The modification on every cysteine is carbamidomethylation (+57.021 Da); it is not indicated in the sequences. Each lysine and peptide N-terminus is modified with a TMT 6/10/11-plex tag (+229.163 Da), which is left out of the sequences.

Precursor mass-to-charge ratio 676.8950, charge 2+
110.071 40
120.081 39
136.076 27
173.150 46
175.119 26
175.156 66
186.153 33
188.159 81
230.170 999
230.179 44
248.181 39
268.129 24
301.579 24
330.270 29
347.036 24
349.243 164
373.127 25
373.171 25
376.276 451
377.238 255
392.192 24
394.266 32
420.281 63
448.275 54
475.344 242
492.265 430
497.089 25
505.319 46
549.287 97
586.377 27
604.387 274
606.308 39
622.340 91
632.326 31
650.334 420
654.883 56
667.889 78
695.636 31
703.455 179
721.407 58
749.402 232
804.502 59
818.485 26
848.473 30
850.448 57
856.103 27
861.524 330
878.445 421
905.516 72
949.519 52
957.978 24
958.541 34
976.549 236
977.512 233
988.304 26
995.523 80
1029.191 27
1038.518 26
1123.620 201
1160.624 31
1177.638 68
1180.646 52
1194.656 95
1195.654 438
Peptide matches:
  FDGTVEVK (confident)
Modifications: only the fixed ones
Molecular formula: C56[13C]8H103N11[15N]2O18
Share of listed intensity explained: 72%
Bonds covered: 7 of 7
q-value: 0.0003
Measured neutral mass: 1351.775 Da
Stretches of unproven order: none
Fragment ions:
intact tag: 230.170
y1: 376.276
b2: 492.265
b6: 878.445
b4: 650.334
y6: 861.524
y3: 604.387
b1: 377.238
y2: 475.344
y7: 976.549
b7: 977.512
b5: 749.402
y4: 703.455
a1: 349.243
b3: 549.287
a4: 622.340
p-H2O++: 667.889
y5: 804.502
a5: 721.407
a6: 850.448
a7: 949.519
imm F: 120.081
y7-H2O: 958.541
b4-H2O: 632.326
y3-H2O: 586.377
int(DGTV): 373.171

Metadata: Proteins were subjected to digestion with trypsin. The peptides were measured on Orbitrap Fusion Lumos.